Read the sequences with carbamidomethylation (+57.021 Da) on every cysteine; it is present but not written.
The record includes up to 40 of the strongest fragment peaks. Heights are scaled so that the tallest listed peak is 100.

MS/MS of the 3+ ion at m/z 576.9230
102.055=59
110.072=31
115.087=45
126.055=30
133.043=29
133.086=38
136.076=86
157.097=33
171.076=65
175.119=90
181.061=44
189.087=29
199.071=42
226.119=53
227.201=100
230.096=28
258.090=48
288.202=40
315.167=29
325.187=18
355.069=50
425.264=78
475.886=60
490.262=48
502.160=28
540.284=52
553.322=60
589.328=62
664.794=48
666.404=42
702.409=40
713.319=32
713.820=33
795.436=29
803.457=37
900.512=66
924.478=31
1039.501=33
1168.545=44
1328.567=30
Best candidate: ESSPCEDEELQHLR, probability 99%
PTMs: only the fixed ones
Chemical formula: C69H109N21O29S
Precursor mass error: +2.9 ppm
Share of listed intensity explained: 49%
Backbone bonds with an ion: 11 of 13
Neutral mass: 1727.747 Da
Residues whose order the peaks leave open: E1-S3
Peaks accounted for: a1 102.055 | imm H 110.072 | imm C(cam) 133.043 | y1 175.119 | a2 189.087 | b2-H2O 199.071 | int(PC-CO) 230.096 | int(PC) 258.090 | y2 288.202 | y5-NH3(2+) 325.187 | y3 425.264 | int(PCED) 502.160 | y4 553.322 | y10(2+) 664.794 | y5 666.404 | y11(2+) 713.319 | y11(2+) iso1 713.820 | y6 795.436 | y7 924.478 | y8 1039.501 | y9 1168.545 | y10 1328.567

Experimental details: Species: Canis lupus familiaris. Proteins were digested with trypsin. The spectra were recorded on Q Exactive.